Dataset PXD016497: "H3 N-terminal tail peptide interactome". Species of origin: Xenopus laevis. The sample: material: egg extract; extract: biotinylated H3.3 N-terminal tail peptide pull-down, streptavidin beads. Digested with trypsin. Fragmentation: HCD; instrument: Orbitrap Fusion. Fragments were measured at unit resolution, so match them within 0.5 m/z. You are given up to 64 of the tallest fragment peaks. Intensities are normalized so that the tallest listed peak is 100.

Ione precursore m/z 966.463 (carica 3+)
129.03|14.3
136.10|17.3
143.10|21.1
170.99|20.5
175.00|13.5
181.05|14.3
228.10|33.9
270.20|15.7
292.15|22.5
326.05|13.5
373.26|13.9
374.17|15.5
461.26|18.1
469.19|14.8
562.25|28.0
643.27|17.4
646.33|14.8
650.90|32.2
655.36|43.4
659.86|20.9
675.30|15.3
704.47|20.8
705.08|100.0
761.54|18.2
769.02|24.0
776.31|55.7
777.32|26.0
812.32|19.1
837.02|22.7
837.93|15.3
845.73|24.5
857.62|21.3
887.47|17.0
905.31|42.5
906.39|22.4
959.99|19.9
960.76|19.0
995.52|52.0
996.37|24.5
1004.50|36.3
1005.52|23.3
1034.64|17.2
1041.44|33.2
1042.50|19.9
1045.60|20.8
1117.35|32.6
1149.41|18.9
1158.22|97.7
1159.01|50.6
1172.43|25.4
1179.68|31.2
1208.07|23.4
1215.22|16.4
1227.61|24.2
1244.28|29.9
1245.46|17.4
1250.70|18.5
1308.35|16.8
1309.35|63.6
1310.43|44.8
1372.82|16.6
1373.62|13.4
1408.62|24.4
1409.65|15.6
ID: GLVQANPEVAMDC(+47.98)IVHMTQHITSAQR
Conf.: highly likely
PTMs: trioxidation on C13
Theoretical neutral mass: 2896.3630 Da
Intensity explained: 46%
Bond coverage: 19 of 25
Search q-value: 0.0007
Organism: Xenopus laevis
Neutral mass: 2896.367 Da
Residues the ladder does not order: G1-L2, P7-V9, M11-D12, T18-Q19, A24-Q25
Peak annotations:
175.00,y(1)+
374.17,y(3)+
461.26,y(4)+
562.25,y(5)+
675.30,y(6)+
812.32,y(7)+
1041.44,y(9)+
1172.43,y(10)+
1309.35,y(11)+
655.36,y(11)++
1408.62,y(12)+
705.08,y(12)++
761.54,y(13)++
837.02,y(14)++
959.99,y(16)++
995.52,y(17)++
1158.22,y(20)++
1215.22,y(21)++
1250.70,y(22)++
170.99,b(2)+
270.20,b(3)+
469.19,b(5)+
1042.50,y(9)+ 13C
1310.43,y(11)+ 13C
1409.65,y(12)+ 13C